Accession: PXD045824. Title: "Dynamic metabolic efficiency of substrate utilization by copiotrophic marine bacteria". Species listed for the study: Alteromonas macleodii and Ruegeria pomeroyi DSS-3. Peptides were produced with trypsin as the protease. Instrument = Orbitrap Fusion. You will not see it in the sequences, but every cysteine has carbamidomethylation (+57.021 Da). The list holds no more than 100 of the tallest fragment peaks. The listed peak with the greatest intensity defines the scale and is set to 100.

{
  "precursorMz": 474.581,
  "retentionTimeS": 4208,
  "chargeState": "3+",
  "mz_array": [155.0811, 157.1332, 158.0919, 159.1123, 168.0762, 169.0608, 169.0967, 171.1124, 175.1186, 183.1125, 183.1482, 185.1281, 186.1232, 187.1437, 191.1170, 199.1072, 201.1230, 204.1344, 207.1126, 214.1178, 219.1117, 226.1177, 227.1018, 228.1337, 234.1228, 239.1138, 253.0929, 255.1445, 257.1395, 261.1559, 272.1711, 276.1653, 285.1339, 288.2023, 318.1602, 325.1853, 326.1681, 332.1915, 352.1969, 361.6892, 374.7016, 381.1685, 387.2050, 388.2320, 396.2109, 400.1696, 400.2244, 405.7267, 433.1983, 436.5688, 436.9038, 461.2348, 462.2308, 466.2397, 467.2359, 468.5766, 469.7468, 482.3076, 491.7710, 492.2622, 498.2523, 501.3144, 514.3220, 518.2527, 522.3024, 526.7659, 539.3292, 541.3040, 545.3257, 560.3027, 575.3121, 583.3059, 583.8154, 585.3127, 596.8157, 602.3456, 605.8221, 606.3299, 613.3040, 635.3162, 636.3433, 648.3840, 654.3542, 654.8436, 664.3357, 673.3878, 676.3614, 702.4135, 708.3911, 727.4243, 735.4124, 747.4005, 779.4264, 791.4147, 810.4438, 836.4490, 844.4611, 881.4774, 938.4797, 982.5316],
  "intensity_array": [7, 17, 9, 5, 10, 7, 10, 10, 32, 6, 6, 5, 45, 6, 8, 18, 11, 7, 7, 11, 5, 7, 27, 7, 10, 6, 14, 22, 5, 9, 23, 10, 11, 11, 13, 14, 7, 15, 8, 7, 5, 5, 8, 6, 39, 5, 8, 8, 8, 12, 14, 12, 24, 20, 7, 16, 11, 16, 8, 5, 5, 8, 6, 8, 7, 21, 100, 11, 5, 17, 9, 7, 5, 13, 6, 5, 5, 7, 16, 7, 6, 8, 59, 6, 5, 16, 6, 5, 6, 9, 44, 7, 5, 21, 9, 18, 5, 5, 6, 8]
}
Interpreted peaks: 175.1186: y1, 272.1711: y2, 482.3076: y4, 539.3292: y5, 654.3542: y6, 791.4147: y7, 396.2109: y7^2, 938.4797: y8, 469.7468: y8^2, 526.7659: y9^2, 583.3059: y10^2, 255.1445: y2-NH3, 522.3024: y5-NH3, 636.3433: y6-H2O, 387.2050: y7-H2O^2, 461.2348: y8-NH3^2, 518.2527: y9-NH3^2, 168.0762: b2-H2O, 169.0608: b2-NH3, 239.1138: b3-H2O, 352.1969: b4-H2O, 466.2397: b5-H2O, 613.3040: b6-H2O, 433.1983: b8-H2O^2, 158.0919: a2, 468.5766: precursor-H2O^3, 155.0811: internal GP, 157.1332: internal AI-CO, 185.1281: internal AI, 228.1337: internal IN, 253.0929: internal HD, 257.1395: internal FH-CO, 285.1339: internal FH
Suggested sequence: QGAINFHDGPLPR (99%)
Calculated monoisotopic mass: 1420.7211 Da; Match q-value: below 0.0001; Protein: Non-ribosomal peptide synthetase (SPO0847, Q5LV55); Position in protein: 87-99; Protein's organism: Ruegeria pomeroyi; Measured neutral mass: 1420.721 Da
Apparently also in the isolation window: LGAYDAVLK (2+), giving 171.1124: b2, 545.3257: y5, 708.3911: y6, 779.4264: y7, 836.4490: y8